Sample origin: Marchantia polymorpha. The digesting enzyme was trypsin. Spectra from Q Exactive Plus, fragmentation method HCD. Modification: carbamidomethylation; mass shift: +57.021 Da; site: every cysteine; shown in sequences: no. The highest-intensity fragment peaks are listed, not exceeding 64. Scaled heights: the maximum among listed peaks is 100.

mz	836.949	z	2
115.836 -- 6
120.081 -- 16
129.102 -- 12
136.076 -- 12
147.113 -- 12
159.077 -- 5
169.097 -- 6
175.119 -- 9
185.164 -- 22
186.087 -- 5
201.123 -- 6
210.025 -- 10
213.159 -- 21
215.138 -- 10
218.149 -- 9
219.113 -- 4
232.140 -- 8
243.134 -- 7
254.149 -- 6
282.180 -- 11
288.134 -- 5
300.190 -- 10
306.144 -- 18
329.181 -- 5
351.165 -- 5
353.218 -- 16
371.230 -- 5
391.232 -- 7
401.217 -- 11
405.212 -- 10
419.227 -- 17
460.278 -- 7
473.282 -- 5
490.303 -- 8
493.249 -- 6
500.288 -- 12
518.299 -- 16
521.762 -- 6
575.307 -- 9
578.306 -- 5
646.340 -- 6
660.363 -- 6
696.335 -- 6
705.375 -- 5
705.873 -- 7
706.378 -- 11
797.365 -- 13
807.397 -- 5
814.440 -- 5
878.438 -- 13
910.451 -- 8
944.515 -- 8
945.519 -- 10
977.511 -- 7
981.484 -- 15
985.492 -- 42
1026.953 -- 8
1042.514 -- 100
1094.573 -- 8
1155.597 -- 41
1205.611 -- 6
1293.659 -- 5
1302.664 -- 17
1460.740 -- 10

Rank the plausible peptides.
VLSAFLGPNQADIEAK
Confidence: 0.99

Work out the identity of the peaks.
120.081: immonium F, 129.102: y_1-H2O+, 147.113: y_1+, 159.077: int SA, 185.164: a_2+, 201.123: y_2-NH3+, 213.159: b_2+, 215.138: int IE-CO, 218.149: y_2+, 219.113: int AF, 243.134: int IE, 282.180: b_3-H2O+, 288.134: int SAF-H2O, 300.190: b_3+, 306.144: int SAF, 329.181: y_3-H2O+, 353.218: b_4-H2O+, 371.230: b_4+, 419.227: int LSAF, 460.278: y_4+, 490.303: a_5+, 493.249: y_9++, 500.288: b_5-H2O+, 518.299: b_5+, 521.762: y_10++, 575.307: y_5+, 578.306: y_11++, 646.340: y_6+, 985.492: y_9+, 1042.514: y_10+, 1155.597: y_11+, 1302.664: y_12+, 1460.740: y_14+

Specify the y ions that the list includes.
y1, y2, y4, y5, y6, y9, y10, y11, y12 and y14.

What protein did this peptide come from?
Plant heme peroxidase family profile domain-containing protein (AXG93_154s1120, A0A176VI51), residues 274 to 289 (shared; other genes: 1).

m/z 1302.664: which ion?
The ion y_12+ gives the peak at m/z 1302.664; it corresponds to the last 12 residues (FLGPNQADIEAK), charge 1+.

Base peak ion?
m/z 1042.514 = y_10+; the last 10 residues (GPNQADIEAK), charge 1+.